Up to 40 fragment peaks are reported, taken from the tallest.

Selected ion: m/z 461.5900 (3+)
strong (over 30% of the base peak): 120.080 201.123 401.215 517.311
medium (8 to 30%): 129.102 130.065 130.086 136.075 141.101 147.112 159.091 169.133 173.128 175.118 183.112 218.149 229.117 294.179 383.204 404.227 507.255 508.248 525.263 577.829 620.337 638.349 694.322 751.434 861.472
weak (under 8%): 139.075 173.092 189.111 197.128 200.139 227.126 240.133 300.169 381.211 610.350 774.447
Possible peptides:
1. DLPPVSGSIIWAK (prob. 0.99)
PTMs: none
Theoretical neutral mass: 1381.7606 Da
Source protein: Cytoplasmic dynein 1 heavy chain 1 (DYNC1H1, Q14204)
Position in protein: 640-652
Precursor neutral mass: 1381.748 Da
Residues whose order the peaks leave open: D1-L2, P3-V5, G7-I9
Ion assignments:
129.102  y1-H2O
130.086  y1-NH3
147.112  y1
159.091  imm W
169.133  internal PV-CO
197.128  internal PV
200.139  y2-H2O
201.123  a2
218.149  y2
229.117  b2
294.179  internal PPV
300.169  internal IW
381.211  internal PPVS
404.227  y3
517.311  y4
525.263  internal PPVSGS
577.829  y11^2
774.447  y7
861.472  y8

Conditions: Species of origin: Homo sapiens. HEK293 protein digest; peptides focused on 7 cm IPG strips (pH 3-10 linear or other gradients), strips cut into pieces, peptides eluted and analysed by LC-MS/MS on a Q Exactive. Experimental condition: run type: fraction series; strain: HEK293; material: cells; dose: 1 mg peptide; fraction: 03. Protease used: trypsin. The peptide ions were fragmented by HCD.